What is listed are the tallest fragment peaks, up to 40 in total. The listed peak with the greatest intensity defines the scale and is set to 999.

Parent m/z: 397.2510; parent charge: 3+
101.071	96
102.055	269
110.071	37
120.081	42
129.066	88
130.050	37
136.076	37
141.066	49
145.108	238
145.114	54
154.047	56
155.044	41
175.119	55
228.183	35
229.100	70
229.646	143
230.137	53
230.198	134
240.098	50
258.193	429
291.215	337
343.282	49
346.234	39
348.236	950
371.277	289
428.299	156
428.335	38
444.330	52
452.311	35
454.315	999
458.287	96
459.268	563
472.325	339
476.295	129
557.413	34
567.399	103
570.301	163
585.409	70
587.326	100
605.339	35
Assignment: (itraq4)-LITLEQGK(itraq4), probability 99%
Modifications: an iTRAQ 4-plex tag on the N-terminus and an iTRAQ 4-plex tag on K8
Formula: C48[13C]6H96N12[15N]2O15
Precursor mass error: -0.8 ppm
Matched intensity: 81%
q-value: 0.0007
Annotated peaks: {"454.315": "b3-H2O", "348.236": "y2", "459.268": "y3-NH3", "258.193": "b1", "472.325": "b3", "291.215": "y1", "371.277": "b2", "102.055": "Imm-E", "145.108": "whole tag", "230.198": "a1", "476.295": "y3", "567.399": "b4-H2O", "587.326": "y4-H2O", "458.287": "y3-H2O", "101.071": "Imm-Q", "585.409": "b4", "230.137": "y3-NH3++", "444.330": "a3", "343.282": "a2", "605.339": "y4", "557.413": "a4"}

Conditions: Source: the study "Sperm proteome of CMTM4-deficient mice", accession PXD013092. Species: Mus musculus. Conditions of this sample: material: sperm; itraq mix: Cmtm4 knockout and wild type. Digested with trypsin. The peptides were measured on Q Exactive.